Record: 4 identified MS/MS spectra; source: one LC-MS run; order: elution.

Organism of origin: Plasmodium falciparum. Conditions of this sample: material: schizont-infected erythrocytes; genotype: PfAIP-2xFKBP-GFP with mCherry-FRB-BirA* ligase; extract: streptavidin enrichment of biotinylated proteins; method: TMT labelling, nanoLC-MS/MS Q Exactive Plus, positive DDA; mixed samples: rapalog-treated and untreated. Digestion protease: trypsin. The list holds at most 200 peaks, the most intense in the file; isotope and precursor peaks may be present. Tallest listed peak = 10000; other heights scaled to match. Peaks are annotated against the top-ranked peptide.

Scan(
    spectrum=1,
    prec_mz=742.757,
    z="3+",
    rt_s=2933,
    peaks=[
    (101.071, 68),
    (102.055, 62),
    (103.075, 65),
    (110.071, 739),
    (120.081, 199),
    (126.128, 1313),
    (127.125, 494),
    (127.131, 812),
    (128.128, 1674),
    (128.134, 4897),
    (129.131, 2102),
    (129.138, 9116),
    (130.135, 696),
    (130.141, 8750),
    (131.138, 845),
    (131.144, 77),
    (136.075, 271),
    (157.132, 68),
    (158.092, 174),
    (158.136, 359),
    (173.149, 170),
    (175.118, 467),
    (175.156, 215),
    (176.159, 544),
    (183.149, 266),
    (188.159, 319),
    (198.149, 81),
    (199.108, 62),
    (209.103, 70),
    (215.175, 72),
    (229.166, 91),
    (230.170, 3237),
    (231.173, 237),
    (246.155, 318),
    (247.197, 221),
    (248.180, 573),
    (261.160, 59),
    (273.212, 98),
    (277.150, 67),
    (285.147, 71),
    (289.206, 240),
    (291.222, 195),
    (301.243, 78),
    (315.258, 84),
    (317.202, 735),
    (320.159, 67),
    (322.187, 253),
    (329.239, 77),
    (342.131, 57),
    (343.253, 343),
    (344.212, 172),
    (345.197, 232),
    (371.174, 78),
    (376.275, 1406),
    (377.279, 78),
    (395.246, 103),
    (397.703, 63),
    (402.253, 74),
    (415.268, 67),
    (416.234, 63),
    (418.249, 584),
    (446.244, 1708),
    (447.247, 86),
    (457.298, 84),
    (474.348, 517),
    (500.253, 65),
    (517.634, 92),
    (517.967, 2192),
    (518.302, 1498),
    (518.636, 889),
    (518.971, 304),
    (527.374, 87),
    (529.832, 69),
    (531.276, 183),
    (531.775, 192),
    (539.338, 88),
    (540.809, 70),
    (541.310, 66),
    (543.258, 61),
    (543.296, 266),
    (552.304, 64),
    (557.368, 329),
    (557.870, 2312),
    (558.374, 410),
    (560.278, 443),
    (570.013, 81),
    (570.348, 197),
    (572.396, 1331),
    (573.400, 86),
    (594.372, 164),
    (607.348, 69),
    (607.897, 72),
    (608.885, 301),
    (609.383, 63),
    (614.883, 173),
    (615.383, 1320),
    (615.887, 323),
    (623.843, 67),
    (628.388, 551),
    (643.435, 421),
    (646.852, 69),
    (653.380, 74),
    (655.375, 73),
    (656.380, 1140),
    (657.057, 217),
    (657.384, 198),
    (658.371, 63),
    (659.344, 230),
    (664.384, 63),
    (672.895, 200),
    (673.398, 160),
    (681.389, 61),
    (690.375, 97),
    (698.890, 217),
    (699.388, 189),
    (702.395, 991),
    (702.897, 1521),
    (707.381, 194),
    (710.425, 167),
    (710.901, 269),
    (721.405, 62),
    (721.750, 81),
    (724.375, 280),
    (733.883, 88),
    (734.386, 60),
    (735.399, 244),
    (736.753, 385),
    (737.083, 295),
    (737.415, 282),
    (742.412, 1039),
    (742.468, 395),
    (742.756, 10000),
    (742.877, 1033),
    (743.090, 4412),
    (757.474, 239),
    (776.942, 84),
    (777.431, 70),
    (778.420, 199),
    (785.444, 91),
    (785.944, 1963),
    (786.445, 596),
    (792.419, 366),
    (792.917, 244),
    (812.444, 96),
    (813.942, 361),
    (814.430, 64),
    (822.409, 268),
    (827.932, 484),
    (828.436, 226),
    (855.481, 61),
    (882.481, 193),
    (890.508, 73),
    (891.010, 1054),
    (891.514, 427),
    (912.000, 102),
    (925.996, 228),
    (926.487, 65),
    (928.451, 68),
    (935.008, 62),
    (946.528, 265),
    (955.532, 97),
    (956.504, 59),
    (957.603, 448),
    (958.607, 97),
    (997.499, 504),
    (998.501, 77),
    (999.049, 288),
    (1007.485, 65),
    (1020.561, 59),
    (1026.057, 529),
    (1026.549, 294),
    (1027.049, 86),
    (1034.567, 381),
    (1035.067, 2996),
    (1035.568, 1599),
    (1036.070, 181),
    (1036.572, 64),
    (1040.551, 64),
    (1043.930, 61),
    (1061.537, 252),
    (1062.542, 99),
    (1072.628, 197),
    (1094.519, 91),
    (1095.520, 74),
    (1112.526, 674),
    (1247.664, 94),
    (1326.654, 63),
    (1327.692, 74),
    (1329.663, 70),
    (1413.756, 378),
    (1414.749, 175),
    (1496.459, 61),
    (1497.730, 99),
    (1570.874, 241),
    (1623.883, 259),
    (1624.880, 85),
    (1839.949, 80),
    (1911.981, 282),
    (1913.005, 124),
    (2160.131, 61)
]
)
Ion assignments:
| m/z | ion |
|---|---|
| 376.275 | y1+ |
| 572.396 | y3+ |
| 643.435 | y4+ |
| 757.474 | y5+ |
| 557.870 | y6++ |
| 615.383 | y7++ |
| 672.895 | y8++ |
| 1570.874 | y10+ |
| 785.944 | y10++ |
| 891.010 | y12++ |
| 955.532 | y13++ |
| 317.202 | b1+ |
| 446.244 | b2+ |
| 543.296 | b3+ |
| 656.380 | b4+ |
| 882.481 | b6+ |
| 997.499 | b7+ |
| 1112.526 | b8+ |
| 735.399 | b9++ |
| 792.419 | b10++ |
| 827.932 | b11++ |
| 925.996 | b13++ |
| 664.384 | y8-NH3++ |
| 776.942 | y10-H2O++ |
| 777.431 | y10-NH3++ |
| 946.528 | y13-H2O++ |
| 1094.519 | b8-H2O+ |
| 289.206 | a1+ |
| 418.249 | a2+ |
| 628.388 | a4+ |
| 736.753 | parent-H2O+++ |
| 742.756 | parent+++ |
| 342.131 | internal PED |
| 658.371 | internal DK(+229.16)NA |
| 928.451 | internal PEDDK(+229.16)N |
| 102.055 | imm(E) |
| 230.170 | intact tag |
| 126.128 | reporter |
| 127.125 | reporter |
| 127.131 | reporter |
| 128.128 | reporter |
| 128.134 | reporter |
| 129.131 | reporter |
| 129.138 | reporter |
| 130.135 | reporter |
| 130.141 | reporter |
| 131.138 | reporter |
| 131.144 | reporter |
| 231.173 | intact tag isotope |
| 377.279 | y1+ isotope |
| 447.247 | b2+ isotope |
| 558.374 | y6++ isotope |
| 573.400 | y3+ isotope |
| 615.887 | y7++ isotope |
| 657.384 | b4+ isotope |
| 673.398 | y8++ isotope |
| 737.083 | parent-H2O+++ isotope |
| 737.415 | parent-H2O+++ 2nd isotope |
| 743.090 | parent+++ isotope |
| 786.445 | y10++ isotope |
| 792.917 | b10++ isotope |
| 828.436 | b11++ isotope |
| 891.514 | y12++ isotope |
| 998.501 | b7+ isotope |
| 1095.520 | b8-H2O+ isotope |
Match: (+229.16)-SEPIPEDDK(+229.16)NAPVK(+229.16), probability 0.99

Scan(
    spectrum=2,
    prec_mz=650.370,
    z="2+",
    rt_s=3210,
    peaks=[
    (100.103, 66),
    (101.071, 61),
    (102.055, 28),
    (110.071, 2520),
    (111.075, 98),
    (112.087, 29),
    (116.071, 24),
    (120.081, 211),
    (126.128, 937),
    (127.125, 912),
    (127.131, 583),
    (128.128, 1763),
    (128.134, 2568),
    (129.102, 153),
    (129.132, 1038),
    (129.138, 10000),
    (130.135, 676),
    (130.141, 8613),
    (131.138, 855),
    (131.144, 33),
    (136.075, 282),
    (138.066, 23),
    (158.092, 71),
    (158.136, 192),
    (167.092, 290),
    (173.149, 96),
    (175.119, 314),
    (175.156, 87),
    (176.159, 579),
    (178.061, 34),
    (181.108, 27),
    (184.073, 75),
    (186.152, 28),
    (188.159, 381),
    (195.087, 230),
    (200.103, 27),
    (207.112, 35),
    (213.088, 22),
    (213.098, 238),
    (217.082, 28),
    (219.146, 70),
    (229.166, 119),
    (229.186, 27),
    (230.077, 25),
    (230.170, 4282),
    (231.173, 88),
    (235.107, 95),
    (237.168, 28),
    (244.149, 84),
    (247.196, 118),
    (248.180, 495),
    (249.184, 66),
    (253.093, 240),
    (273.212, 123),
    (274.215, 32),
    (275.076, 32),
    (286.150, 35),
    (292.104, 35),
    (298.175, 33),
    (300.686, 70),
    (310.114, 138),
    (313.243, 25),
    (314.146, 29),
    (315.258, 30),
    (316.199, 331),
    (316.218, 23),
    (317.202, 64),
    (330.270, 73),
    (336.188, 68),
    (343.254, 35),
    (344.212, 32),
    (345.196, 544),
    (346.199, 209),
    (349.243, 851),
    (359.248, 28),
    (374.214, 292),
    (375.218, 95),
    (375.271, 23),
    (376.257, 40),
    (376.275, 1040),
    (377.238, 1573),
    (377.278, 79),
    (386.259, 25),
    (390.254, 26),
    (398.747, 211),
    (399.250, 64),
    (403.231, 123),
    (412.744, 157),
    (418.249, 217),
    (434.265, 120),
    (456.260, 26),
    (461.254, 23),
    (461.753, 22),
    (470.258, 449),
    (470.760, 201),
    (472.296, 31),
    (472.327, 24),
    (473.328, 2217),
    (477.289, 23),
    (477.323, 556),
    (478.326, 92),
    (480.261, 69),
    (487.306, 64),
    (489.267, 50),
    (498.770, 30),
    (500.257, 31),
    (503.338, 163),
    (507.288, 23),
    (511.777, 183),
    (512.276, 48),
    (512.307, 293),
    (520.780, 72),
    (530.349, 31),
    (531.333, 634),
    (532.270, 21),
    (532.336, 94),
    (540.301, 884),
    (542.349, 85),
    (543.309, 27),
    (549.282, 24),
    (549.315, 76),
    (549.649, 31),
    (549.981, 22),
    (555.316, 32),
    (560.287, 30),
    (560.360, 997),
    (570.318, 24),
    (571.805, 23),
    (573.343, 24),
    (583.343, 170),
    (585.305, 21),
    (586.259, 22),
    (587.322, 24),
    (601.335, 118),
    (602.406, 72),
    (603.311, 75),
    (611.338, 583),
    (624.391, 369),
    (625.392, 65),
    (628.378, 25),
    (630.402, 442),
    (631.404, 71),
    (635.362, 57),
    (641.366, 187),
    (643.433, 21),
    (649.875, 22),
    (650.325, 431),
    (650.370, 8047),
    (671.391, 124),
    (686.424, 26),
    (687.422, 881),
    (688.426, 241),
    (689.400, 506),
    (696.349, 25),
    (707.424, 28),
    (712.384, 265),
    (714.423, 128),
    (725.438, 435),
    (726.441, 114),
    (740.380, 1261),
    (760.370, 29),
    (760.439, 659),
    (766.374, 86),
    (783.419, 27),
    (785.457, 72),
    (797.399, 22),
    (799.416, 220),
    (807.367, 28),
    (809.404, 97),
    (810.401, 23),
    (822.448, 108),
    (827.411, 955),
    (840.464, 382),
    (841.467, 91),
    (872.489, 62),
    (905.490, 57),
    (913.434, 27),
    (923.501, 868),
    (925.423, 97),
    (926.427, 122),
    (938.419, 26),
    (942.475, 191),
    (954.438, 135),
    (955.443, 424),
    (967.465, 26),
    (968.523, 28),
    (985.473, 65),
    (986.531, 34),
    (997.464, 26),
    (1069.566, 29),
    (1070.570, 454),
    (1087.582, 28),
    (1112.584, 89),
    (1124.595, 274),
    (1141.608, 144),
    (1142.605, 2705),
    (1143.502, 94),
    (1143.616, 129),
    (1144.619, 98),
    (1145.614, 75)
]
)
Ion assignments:
| m/z | ion |
|---|---|
| 376.275 | y1+ |
| 473.328 | y2+ |
| 560.360 | y3+ |
| 689.400 | y4+ |
| 760.439 | y5+ |
| 923.501 | y6+ |
| 377.238 | b1+ |
| 540.301 | b2+ |
| 611.338 | b3+ |
| 740.380 | b4+ |
| 827.411 | b5+ |
| 359.248 | y1-NH3+ |
| 542.349 | y3-H2O+ |
| 671.391 | y4-H2O+ |
| 905.490 | y6-H2O+ |
| 809.404 | b5-H2O+ |
| 349.243 | a1+ |
| 512.307 | a2+ |
| 583.343 | a3+ |
| 712.384 | a4+ |
| 799.416 | a5+ |
| 641.366 | parent-H2O++ |
| 650.370 | parent++ |
| 102.055 | imm(E) |
| 120.081 | imm(F) |
| 136.075 | imm(Y) |
| 230.170 | intact tag |
| 126.128 | reporter |
| 127.125 | reporter |
| 127.131 | reporter |
| 128.128 | reporter |
| 128.134 | reporter |
| 129.132 | reporter |
| 129.138 | reporter |
| 130.135 | reporter |
| 130.141 | reporter |
| 131.138 | reporter |
| 131.144 | reporter |
| 231.173 | intact tag isotope |
| 377.278 | y1+ isotope |
| 810.401 | b5-H2O+ isotope |
Match: (+229.16)-FYAESPK(+229.16), probability 0.99

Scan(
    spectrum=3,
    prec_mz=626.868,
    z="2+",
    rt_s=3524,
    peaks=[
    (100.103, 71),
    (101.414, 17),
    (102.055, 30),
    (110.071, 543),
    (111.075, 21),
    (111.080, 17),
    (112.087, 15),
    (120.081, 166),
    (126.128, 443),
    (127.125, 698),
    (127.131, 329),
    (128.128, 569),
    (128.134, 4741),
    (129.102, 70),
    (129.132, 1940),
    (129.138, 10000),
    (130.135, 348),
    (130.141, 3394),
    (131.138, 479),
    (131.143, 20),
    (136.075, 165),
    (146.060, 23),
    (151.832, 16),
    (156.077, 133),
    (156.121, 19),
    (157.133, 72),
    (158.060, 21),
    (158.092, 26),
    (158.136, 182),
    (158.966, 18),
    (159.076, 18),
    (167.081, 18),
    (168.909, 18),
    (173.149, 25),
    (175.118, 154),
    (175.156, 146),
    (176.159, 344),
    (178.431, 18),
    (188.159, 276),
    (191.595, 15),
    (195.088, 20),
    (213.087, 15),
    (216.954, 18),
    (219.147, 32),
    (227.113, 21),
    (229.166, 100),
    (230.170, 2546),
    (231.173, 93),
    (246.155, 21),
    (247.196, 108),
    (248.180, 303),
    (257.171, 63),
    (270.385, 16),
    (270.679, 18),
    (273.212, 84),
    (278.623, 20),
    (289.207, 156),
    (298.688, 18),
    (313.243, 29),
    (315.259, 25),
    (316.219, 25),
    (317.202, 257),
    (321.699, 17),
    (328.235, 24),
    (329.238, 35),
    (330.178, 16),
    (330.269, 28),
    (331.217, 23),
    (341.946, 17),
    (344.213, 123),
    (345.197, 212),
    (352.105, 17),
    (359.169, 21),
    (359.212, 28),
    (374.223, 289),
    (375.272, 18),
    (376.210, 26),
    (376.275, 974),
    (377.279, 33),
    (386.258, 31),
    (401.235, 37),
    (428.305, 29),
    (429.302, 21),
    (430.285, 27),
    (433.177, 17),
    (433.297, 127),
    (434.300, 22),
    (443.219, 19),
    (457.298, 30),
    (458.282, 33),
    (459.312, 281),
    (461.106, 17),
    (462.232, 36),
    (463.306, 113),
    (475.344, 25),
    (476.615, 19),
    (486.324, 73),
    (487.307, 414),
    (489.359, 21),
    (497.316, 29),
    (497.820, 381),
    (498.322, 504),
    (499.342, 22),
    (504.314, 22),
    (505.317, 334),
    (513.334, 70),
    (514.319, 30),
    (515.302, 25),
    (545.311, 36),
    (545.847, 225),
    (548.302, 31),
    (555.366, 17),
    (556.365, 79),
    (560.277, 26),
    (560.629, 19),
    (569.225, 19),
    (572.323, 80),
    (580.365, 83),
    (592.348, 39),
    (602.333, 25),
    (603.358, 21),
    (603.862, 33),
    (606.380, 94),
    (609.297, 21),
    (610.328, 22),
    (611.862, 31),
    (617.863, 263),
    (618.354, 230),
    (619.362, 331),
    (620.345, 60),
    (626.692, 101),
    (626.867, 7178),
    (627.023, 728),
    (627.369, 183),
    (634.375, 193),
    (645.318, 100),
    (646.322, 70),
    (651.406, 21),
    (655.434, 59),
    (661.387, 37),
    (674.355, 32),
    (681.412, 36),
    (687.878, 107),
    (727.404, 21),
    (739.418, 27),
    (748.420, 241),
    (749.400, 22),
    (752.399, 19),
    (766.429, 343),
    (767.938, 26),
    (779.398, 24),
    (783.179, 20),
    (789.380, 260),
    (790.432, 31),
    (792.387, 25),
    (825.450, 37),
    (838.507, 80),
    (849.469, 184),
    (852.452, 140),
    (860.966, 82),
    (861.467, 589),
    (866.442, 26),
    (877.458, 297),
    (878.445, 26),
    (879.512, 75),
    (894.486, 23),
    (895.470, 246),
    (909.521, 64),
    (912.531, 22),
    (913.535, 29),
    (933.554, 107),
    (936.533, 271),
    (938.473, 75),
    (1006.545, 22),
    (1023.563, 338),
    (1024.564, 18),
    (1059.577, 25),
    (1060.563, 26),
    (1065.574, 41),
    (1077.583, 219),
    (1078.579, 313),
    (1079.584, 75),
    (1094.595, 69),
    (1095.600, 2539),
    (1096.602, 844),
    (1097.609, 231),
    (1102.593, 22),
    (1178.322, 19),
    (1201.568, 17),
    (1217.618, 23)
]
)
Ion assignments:
| m/z | ion |
|---|---|
| 376.275 | y1+ |
| 505.317 | y2+ |
| 619.362 | y3+ |
| 766.429 | y4+ |
| 879.512 | y5+ |
| 936.533 | y6+ |
| 317.202 | b1+ |
| 374.223 | b2+ |
| 487.307 | b3+ |
| 634.375 | b4+ |
| 748.420 | b5+ |
| 877.458 | b6+ |
| 602.333 | y3-NH3+ |
| 749.400 | y4-NH3+ |
| 289.207 | a1+ |
| 459.312 | a3+ |
| 606.380 | a4+ |
| 849.469 | a6+ |
| 617.863 | parent-H2O++ |
| 618.354 | parent-NH3++ |
| 626.867 | parent++ |
| 102.055 | imm(E) |
| 120.081 | imm(F) |
| 230.170 | intact tag |
| 126.128 | reporter |
| 127.125 | reporter |
| 127.131 | reporter |
| 128.128 | reporter |
| 128.134 | reporter |
| 129.132 | reporter |
| 129.138 | reporter |
| 130.135 | reporter |
| 130.141 | reporter |
| 131.138 | reporter |
| 131.143 | reporter |
| 231.173 | intact tag isotope |
| 377.279 | y1+ isotope |
| 627.369 | parent++ isotope |
Match: (+229.16)-SGLFNEK(+229.16), probability 0.98

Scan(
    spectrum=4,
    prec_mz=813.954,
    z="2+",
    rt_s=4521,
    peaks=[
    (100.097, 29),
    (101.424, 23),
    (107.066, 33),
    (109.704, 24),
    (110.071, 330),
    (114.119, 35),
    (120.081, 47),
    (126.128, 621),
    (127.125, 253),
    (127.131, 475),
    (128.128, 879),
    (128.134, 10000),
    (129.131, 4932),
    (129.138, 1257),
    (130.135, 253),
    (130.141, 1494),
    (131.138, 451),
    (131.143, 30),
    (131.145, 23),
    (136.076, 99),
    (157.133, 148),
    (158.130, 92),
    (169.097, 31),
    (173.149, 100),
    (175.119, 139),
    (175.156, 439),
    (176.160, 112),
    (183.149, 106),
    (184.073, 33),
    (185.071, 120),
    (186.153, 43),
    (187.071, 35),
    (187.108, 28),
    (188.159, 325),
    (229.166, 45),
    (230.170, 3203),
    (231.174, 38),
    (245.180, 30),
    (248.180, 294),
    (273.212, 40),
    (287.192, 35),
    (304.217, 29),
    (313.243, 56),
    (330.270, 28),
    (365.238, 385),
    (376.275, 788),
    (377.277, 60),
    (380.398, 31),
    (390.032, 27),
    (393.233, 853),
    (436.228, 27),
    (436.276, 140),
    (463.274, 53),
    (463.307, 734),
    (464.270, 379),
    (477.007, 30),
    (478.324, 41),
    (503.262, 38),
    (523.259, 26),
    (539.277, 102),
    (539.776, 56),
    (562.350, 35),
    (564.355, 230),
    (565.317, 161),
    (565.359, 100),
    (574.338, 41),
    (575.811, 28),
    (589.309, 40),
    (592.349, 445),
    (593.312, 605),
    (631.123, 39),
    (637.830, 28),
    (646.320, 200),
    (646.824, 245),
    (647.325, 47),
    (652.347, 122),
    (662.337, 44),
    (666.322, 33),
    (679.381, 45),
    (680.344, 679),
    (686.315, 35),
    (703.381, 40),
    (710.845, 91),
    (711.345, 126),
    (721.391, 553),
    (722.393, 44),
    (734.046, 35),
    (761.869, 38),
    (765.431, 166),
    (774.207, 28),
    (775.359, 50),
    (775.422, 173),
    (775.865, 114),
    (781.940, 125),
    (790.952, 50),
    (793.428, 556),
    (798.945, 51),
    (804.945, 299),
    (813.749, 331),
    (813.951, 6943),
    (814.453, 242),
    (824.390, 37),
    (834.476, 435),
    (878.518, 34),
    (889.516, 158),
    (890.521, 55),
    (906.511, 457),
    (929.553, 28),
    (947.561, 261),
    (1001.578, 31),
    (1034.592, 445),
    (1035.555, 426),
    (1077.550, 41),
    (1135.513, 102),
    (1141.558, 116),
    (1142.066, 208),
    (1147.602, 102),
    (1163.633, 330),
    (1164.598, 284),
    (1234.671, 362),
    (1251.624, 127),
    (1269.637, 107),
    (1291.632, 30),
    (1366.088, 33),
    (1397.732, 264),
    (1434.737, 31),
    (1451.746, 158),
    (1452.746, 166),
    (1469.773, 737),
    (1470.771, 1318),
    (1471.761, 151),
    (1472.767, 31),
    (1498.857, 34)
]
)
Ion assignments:
| m/z | ion |
|---|---|
| 376.275 | y1+ |
| 463.307 | y2+ |
| 592.349 | y3+ |
| 721.391 | y4+ |
| 834.476 | y5+ |
| 947.561 | y6+ |
| 1034.592 | y7+ |
| 1163.633 | y8+ |
| 1234.671 | y9+ |
| 393.233 | b1+ |
| 464.270 | b2+ |
| 593.312 | b3+ |
| 680.344 | b4+ |
| 793.428 | b5+ |
| 906.511 | b6+ |
| 1035.555 | b7+ |
| 1164.598 | b8+ |
| 1251.624 | b9+ |
| 574.338 | y3-H2O+ |
| 703.381 | y4-H2O+ |
| 929.553 | y6-H2O+ |
| 662.337 | b4-H2O+ |
| 775.422 | b5-H2O+ |
| 365.238 | a1+ |
| 436.276 | a2+ |
| 565.317 | a3+ |
| 652.347 | a4+ |
| 765.431 | a5+ |
| 878.518 | a6+ |
| 804.945 | parent-H2O++ |
| 813.951 | parent++ |
| 136.076 | imm(Y) |
| 230.170 | intact tag |
| 126.128 | reporter |
| 127.125 | reporter |
| 127.131 | reporter |
| 128.128 | reporter |
| 128.134 | reporter |
| 129.131 | reporter |
| 129.138 | reporter |
| 130.135 | reporter |
| 130.141 | reporter |
| 131.138 | reporter |
| 131.143 | reporter |
| 131.145 | reporter |
| 231.174 | intact tag isotope |
| 377.277 | y1+ isotope |
| 722.393 | y4+ isotope |
| 814.453 | parent++ isotope |
Match: (+229.16)-YAESLIEESK(+229.16), probability 0.99